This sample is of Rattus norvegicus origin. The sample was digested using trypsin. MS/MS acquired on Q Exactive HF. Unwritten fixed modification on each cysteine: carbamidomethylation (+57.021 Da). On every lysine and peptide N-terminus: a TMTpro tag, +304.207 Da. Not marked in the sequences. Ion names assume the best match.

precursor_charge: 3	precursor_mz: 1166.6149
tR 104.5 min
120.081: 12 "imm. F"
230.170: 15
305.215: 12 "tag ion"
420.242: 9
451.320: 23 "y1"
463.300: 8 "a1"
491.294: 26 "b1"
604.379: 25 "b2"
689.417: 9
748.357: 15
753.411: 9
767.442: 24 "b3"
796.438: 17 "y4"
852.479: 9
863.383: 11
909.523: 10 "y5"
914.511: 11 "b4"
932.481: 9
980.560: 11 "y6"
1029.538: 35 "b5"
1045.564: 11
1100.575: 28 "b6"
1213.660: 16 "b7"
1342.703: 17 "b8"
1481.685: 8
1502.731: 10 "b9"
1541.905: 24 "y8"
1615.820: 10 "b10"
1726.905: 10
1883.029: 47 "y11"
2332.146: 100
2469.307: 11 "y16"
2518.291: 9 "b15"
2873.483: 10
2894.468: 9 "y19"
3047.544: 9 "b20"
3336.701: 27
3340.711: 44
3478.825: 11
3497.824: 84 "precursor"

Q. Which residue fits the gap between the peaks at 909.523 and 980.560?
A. Here the gap is 71.037, a match for alanine (A) with its residue mass of 71.037.

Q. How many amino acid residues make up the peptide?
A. The peptide is 21 residues long.

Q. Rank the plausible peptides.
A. WLYFDALECLPEDKEALTEDK
Conf.: almost certain